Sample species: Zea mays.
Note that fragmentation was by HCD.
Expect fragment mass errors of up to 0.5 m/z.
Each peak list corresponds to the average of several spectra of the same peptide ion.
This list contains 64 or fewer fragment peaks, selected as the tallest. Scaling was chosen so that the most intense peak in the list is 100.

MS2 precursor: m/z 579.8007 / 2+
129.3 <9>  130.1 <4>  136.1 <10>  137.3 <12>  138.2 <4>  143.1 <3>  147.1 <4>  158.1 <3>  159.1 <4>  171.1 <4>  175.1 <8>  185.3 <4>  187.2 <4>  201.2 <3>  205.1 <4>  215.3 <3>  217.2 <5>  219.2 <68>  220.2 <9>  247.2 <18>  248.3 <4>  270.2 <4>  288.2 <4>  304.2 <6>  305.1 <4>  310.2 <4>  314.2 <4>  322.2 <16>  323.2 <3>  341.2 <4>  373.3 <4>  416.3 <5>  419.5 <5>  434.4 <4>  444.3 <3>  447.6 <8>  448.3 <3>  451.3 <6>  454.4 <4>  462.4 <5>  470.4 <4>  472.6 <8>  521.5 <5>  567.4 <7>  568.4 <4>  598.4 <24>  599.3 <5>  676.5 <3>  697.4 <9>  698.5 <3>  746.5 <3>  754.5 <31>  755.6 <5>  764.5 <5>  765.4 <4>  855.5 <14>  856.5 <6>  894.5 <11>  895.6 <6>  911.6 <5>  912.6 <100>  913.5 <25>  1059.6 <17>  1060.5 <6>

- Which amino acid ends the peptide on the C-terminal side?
  Residue: arginine (R).

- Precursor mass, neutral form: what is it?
  It comes to 1157.587 Da, via (m/z − 1.00728) × 2.

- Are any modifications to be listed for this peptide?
  None to report.

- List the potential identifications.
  {"VFGTGVFEFR": 0.99}

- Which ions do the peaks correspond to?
  912.6 → y8
219.2 → a2
754.5 → y6
913.5 → y8 isotope
598.4 → y4
247.2 → b2
1059.6 → y9
322.2 → y2
855.5 → y7
894.5 → y8-H2O
697.4 → y5
175.1 → y1
451.3 → y3
895.6 → y8-H2O isotope
856.5 → y7 isotope
1060.5 → y9 isotope
755.6 → y6 isotope
599.3 → y4 isotope
462.4 → b5
158.1 → y1-NH3
444.3 → b5-H2O
698.5 → y5 isotope

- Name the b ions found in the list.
  b2 and b5.

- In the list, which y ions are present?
  y1, y2, y3, y4, y5, y6, y7, y8 and y9.